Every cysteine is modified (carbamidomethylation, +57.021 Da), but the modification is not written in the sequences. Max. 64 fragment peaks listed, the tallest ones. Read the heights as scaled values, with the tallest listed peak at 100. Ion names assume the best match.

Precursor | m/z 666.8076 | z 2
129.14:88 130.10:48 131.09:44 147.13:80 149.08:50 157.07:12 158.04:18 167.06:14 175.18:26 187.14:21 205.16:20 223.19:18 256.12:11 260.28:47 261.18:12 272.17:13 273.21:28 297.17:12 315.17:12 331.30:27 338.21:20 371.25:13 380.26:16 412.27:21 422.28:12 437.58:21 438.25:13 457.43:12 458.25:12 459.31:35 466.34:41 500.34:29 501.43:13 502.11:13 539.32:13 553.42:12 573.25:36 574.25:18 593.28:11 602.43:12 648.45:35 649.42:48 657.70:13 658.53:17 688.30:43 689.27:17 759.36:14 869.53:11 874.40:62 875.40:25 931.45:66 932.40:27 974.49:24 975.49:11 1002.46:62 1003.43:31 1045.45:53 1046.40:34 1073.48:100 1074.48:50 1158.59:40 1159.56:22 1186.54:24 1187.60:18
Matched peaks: 147.13 [y1]; 260.28 [y2]; 331.30 [y3]; 459.31 [y5]; 272.17 [b2]; 458.25 [b4]; 573.25 [b5]; 688.30 [b6]; 759.36 [b7]; 874.40 [b8]; 931.45 [b9]; 466.34 [b9^2]; 1002.46 [b10]; 1073.48 [b11]; 1186.54 [b12]; 129.14 [a1]; 974.49 [a10]; 574.25 [b5 M+1]; 689.27 [b6 M+1]; 932.40 [b9 M+1]; 1003.43 [b10 M+1]; 1074.48 [b11 M+1]; 1187.60 [b12 M+1]
Likeliest peptide: RDGEDDADGAALK, 0.99
Formula: C52H85N17O24 | Monoisotopic mass: 1331.5953 Da | Error: +4.0 ppm | Share of listed intensity explained: 51% | Cleavages seen: 10 of 12 | Protein match: C2 domain-containing protein (Tb07.28B13.500, Q57WH0) | Neutral mass: 1331.601 Da | Order taken from the database: R1-D2, G3-E4

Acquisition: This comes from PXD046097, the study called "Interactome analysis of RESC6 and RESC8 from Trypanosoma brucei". Taxonomy: Trypanosoma brucei. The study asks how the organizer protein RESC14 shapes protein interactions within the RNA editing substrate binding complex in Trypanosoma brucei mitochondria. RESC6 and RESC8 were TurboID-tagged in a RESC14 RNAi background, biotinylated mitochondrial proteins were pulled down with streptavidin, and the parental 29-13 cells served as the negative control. The sample: strain: procyclic form 29-13; material: mitochondrial extract; extract: streptavidin pulldown of biotinylated proteins; genotype: RESC8-TurboID, RESC14 RNAi. The sample was digested using trypsin. Fragmentation was carried out by HCD, with Orbitrap Fusion Lumos as the instrument. Fragment m/z values are accurate only to about 0.5.